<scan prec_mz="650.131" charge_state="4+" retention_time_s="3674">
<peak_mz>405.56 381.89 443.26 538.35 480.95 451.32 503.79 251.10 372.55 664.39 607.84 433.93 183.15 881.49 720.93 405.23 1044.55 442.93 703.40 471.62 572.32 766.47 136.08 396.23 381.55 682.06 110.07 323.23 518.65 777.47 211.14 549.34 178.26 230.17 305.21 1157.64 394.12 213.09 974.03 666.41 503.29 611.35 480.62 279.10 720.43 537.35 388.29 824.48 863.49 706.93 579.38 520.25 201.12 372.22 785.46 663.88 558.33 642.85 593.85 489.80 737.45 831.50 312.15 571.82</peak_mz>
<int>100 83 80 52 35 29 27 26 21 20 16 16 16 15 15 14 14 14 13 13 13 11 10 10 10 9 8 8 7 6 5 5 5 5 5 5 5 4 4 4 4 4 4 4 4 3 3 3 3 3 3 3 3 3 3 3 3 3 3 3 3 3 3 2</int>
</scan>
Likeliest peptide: [TMTpro]-DN[Ammonia-loss]GK[TMTpro]HALIIYDDLSK[TMTpro]
ID confidence: 0.40
Also possible: anything else, 0.60
Precursor neutral mass: 2596.495 Da
Explained peaks:
- H immonium, 110.07
- Y immonium, 136.08
- int(LS), 201.12
- int(YD-CO), 251.10
- int(YD), 279.10
- whole tag, 305.21
- b5+++, 381.89
- int(YDD), 394.12
- b6+++, 405.56
- b7+++, 443.26
- y1, 451.32
- b8+++, 480.95
- b4++, 503.79
- b9+++, 518.65
- y2, 538.35
- b5++, 572.32
- b6++, 607.84
- b11+++, 611.35
- b7++, 664.39
- b8++, 720.93
- y4, 766.47
- b9++, 777.47
- y5-H2O, 863.49
- y5, 881.49
- b12++, 974.03
- y6, 1044.55
- y7, 1157.64

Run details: organism=Mus musculus. Sample conditions: material: heart. The digesting enzyme was trypsin. How were the spectra acquired? On Orbitrap Fusion Lumos, using HCD.